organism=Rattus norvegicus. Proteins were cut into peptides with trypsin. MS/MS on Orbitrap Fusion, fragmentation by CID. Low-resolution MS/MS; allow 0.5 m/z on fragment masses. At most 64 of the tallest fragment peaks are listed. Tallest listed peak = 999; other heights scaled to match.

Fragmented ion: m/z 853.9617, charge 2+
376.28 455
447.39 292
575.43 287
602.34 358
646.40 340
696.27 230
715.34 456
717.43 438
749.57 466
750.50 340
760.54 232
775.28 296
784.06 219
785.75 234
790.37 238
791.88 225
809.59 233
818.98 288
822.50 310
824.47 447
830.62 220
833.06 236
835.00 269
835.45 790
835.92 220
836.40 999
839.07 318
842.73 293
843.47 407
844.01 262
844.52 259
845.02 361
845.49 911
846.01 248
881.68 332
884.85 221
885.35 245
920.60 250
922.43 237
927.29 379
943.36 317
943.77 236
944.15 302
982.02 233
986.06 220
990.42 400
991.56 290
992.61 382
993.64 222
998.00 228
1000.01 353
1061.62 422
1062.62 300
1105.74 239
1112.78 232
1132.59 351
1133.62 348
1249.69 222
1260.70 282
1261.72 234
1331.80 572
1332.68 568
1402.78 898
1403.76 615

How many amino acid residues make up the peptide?
13 residues in total.

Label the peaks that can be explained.
mz,ion
376.28,b1
447.39,b2
575.43,b3
602.34,y5
646.40,b4
715.34,y6
717.43,b5
843.47,y7
845.02,precursor-H2O 2+
990.42,y8
991.56,y8 isotope
992.61,b7
993.64,b7 isotope
1061.62,y9
1062.62,y9 isotope
1105.74,b8
1132.59,y10
1249.69,b10
1260.70,y11
1261.72,y11 isotope
1331.80,y12
1332.68,y12 isotope

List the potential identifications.
[+304.2054]-AAQAAFQLGSPWR
Confidence in the match: 99%

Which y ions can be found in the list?
y5, y6, y7, y8, y9, y10, y11 and y12.

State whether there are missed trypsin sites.
No missed cleavages.

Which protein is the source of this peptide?
Aldehyde dehydrogenase, mitochondrial (Aldh2, P11884), residues 84 to 96.